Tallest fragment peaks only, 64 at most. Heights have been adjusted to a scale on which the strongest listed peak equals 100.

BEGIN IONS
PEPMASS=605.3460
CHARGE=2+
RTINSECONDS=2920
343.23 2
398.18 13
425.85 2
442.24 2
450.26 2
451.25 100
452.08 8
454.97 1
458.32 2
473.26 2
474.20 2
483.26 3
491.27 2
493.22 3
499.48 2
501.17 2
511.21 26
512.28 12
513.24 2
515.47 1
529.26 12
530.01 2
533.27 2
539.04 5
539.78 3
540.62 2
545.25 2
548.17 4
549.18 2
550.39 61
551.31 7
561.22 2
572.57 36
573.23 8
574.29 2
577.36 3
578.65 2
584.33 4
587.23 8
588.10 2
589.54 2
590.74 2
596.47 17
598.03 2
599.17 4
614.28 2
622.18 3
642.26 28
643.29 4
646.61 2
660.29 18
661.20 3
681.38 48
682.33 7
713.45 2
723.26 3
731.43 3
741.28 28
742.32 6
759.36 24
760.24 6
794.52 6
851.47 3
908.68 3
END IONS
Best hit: SVDGGLMVK(tmtpro) (confidence 99%)
Mods: a TMTpro tag on K9
Chemical formula: C46[13C]7H93N11[15N]2O16S
Theoretical neutral mass: 1208.6759 Da
Intensity explained: 73%
Cleavages seen: 5 of 8
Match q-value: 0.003
From protein: Afadin (AFDN, P55196)
Location: 512-520
Organism: Homo sapiens
Measured neutral mass: 1208.677 Da
Stretches of unproven order: S1-G4
Peaks accounted for: 398.18 -> b5-H2O | 451.25 -> y1 | 452.08 -> y1 iso1 | 511.21 -> b6-H2O | 529.26 -> b6 | 550.39 -> y2 | 551.31 -> y2 iso1 | 596.47 -> prec-H2O 2+ | 642.26 -> b7-H2O | 643.29 -> b7-H2O iso1 | 660.29 -> b7 | 661.20 -> b7 iso1 | 681.38 -> y3 | 682.33 -> y3 iso1 | 741.28 -> b8-H2O | 742.32 -> b8-H2O iso1 | 759.36 -> b8 | 760.24 -> b8 iso1 | 794.52 -> y4 | 851.47 -> y5

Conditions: Taxon: Homo sapiens. Recorded for this sample: strain: neuroblastoma cell line expressing inducible ALK-BirA*; material: cells; extract: streptavidin pull-down of biotinylated proteins. The peptides come from proteins digested with trypsin. Setup: Orbitrap Fusion Lumos, CID. Fragment tolerance: 0.5 m/z.